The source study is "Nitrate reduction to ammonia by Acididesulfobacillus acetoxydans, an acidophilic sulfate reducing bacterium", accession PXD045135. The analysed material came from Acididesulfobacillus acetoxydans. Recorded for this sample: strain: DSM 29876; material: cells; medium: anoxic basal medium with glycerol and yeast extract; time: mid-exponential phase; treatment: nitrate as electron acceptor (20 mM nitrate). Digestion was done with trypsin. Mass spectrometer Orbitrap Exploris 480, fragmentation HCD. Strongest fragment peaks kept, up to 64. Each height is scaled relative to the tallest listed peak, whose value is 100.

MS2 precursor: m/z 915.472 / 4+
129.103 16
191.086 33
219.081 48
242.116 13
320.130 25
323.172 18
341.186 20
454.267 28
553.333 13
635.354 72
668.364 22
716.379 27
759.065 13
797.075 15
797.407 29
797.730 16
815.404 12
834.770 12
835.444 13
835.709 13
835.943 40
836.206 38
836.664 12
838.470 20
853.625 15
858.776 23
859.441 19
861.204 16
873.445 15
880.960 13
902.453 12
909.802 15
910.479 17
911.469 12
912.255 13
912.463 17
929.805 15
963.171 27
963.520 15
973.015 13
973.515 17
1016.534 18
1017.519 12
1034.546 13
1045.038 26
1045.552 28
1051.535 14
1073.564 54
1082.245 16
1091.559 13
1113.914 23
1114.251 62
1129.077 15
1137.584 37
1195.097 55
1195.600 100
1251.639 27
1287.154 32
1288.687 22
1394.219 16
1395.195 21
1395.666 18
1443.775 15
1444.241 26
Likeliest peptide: SMTPGSVIVDVAIDQGGSIATIDRVTTHSDPVYTR
Estimated probability: 0.90
Modified residues: none
Formula: C156H256N44O55S
Theoretical neutral mass: 3657.8308 Da
Bonds covered: 14 of 34
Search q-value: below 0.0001
Measured neutral mass: 3657.859 Da
Ion assignments: y5 at 635.354, y12(2+) at 716.379, y15(2+) +TID at 880.960, y17(2+) +IA at 973.015, y18(2+) +S at 1016.534, y19(2+) +G at 1045.038, y20(2+) +G at 1073.564, y21(2+) +Q at 1137.584, y22(2+) +D at 1195.097, y22(3+) at 797.075, y23(2+) +I at 1251.639, y23(3+) at 834.770, y24(2+) +A at 1287.154, y26(2+) +DV at 1394.219, y26(3+) at 929.805, y32(3+) at 1113.914, b2 +SM at 219.081, b3 +T at 320.130, y21-NH3(2+) at 1129.077, a2 at 191.086, int PGS at 242.116, int PGSV at 341.186, int PGSVI at 454.267, y22(3+) M+1 at 797.407, y17(2+) M+1 at 973.515, y32(3+) M+1 at 1114.251, y22(2+) M+1 at 1195.600